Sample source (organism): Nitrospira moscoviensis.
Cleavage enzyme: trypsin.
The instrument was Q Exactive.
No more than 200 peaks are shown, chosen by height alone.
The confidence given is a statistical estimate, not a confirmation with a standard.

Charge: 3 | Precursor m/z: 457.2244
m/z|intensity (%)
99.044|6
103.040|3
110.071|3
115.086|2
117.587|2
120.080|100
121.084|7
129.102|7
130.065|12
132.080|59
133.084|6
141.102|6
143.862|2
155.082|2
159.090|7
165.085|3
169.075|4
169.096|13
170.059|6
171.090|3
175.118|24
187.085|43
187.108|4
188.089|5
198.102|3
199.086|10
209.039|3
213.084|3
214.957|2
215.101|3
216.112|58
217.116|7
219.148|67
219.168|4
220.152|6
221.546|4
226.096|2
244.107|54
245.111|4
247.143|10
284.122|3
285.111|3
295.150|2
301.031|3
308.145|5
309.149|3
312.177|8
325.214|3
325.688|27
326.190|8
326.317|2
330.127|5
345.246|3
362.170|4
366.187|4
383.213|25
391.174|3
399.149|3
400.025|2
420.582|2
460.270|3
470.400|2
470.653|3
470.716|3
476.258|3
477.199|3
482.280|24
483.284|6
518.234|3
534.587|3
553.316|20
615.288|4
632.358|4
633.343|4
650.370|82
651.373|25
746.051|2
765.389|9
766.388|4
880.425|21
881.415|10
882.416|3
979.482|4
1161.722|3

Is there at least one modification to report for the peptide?
Modifications to report: none.

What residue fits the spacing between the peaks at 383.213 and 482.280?
The gap is 99.067, which matches valine (V), residue mass 99.068.

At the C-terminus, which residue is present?
Residue: arginine (R).

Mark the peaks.
175.118 = y1 +R, 312.177 = y2 +H, 383.213 = y3 +A, 482.280 = y4 +V, 553.316 = y5 +A, 650.370 = y6 +P, 325.688 = y6^2, 765.389 = y7 +D, 880.425 = y8 +D, 979.482 = y9 +V, 244.107 = b2 +GW, 391.174 = b3 +F, 295.150 = y2-17, 366.187 = y3-17, 633.343 = y6-17, 226.096 = b2-18, 216.112 = a2, 141.102 = int. PA-28, 169.096 = int. PA, 187.108 = int. VD-28, 213.084 = int. DP, 215.101 = int. VD, 219.148 = int. FV-28, 247.143 = int. FV, 284.122 = int. DPA, 330.127 = int. VDD, 362.170 = int. FVD, 399.149 = int. DDPA, 476.258 = int. PAVAH, 110.071 = imm(H), 120.080 = imm(F), 159.090 = imm(W), 121.084 = imm(F) iso1, 217.116 = a2 iso1, 220.152 = int. FV-28 iso1, 245.111 = b2 iso1, 326.190 = y6^2 iso1, 483.284 = y4 iso1, 651.373 = y6 iso1, 766.388 = y7 iso1

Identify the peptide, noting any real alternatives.
* GWFVDDPAVAHR - high, 99%